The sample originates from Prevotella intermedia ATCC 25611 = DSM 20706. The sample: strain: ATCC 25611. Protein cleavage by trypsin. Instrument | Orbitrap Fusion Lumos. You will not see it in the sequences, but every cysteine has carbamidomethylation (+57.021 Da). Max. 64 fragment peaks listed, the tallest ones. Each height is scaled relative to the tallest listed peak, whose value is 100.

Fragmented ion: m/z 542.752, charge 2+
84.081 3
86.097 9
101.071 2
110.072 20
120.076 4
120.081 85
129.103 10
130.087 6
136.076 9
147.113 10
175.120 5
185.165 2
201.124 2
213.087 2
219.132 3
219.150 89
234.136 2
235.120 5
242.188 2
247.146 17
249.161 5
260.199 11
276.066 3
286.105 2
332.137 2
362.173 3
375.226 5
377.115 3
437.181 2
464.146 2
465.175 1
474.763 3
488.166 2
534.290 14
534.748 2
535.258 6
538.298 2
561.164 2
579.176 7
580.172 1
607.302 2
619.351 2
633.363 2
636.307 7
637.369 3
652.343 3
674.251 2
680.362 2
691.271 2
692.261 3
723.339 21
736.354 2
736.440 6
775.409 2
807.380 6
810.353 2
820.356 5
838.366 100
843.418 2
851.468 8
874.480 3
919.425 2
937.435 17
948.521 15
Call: FVDSTCDLK
Certainty: 99%
Mods: only the fixed ones; Molecular formula: C46H73N11O17S; Calculated mass: 1083.4907 Da; Bonds covered: 8 of 8; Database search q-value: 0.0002; Neutral mass: 1083.489 Da; Termini: one end was not made by the enzyme
Assignments:
84.081  imm K-17
86.097  imm L/I
120.081  imm F
129.103  y1-18
130.087  y1-17
147.113  y1
219.150  a2
242.188  y2-18
247.146  b2
260.199  y2
276.066  int(CD)
362.173  b3
375.226  y3
377.115  int(TCD)
464.146  int(DSTC)
535.258  y4
636.307  y5
723.339  y6
820.356  y7-18
838.366  y7
919.425  y8-18
937.435  y8